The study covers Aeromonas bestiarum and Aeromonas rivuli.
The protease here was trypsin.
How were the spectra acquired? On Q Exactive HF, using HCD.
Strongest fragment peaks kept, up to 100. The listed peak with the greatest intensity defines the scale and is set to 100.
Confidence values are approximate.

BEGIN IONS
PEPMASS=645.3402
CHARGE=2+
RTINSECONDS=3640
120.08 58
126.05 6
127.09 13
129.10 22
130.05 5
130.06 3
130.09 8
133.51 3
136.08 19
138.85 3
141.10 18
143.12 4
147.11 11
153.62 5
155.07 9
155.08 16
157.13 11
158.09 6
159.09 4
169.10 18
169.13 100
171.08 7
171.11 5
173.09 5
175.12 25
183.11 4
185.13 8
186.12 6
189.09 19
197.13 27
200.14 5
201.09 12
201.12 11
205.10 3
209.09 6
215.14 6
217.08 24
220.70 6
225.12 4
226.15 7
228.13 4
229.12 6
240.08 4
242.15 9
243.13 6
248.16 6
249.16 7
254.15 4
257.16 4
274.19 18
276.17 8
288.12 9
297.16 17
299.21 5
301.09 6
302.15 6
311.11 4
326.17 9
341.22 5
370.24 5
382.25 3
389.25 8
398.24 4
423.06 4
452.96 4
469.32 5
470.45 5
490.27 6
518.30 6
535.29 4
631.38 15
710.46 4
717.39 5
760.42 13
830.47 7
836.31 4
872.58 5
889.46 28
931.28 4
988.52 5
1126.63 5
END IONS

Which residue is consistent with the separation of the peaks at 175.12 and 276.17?
Subtraction gives 101.05, which matches the residue mass of threonine (T) (101.05).

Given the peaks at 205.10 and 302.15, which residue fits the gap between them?
Gap of 97.05 observed, consistent with residue mass 97.05 for proline (P).

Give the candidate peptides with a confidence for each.
FGPVEELELTR, almost certain, 99%

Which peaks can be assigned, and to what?
120.08: immonium F
158.09: y1-NH3
175.12: y1
205.10: b2
254.15: int GPV
276.17: y2
302.15: b3
326.17: int PVE
389.25: y3
518.30: y4
631.38: y5
760.42: y6
889.46: y7
988.52: y8

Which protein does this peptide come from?
Acetyltransferase component of pyruvate dehydrogenase complex (aceF, A0A7T3X3V3, Aeromonas caviae), residues 413 to 423; it is shared, with other genes numbering 1.

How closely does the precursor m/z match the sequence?
With a calculated m/z of 645.3404, the error comes to -0.4 ppm.